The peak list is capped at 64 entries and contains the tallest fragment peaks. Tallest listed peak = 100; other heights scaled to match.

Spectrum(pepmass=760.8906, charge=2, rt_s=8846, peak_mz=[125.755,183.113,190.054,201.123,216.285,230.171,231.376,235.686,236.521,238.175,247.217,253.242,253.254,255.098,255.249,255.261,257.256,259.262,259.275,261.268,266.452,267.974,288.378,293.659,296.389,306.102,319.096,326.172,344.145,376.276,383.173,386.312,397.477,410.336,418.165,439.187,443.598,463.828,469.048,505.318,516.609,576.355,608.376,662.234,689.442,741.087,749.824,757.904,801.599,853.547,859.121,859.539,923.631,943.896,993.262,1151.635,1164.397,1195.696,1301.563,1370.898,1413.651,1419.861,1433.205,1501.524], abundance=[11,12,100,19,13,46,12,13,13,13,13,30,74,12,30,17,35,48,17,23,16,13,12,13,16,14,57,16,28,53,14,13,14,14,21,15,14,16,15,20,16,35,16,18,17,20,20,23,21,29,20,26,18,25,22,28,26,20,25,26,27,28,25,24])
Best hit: [Acetyl]-M[Oxidation]EVDEVALAEK[TMT6plex] (very strong)
Modifications: acetylation on the N-terminus, oxidation on M1 and a TMT 6/10/11-plex tag on K11
Formula: C62[13C]4H110N13[15N]O24S
Precursor mass error: +1.6 ppm
Measured neutral mass: 1519.767 Da
Order not shown by the fragments: D4-E5, V6-A7
Assignments: 190.054 b1 | 230.171 intact tag | 255.098 b2-64 | 319.096 b2 | 344.145 internal-EVD | 376.276 y1 | 418.165 b3 | 505.318 y2 | 576.355 y3 | 662.234 b5 | 689.442 y4 | 859.539 y6

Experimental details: Derived from Mytilus galloprovincialis. Sample conditions: material: oocytes; multiplexed conditions: seawater control, DMSO 1.5 M, ethylene glycol 1.5 M, each cryoprotectant with flash freezing or monitored slow freezing; fraction: 1. Digestion protease: trypsin. Spectra were acquired on LTQ Orbitrap Elite.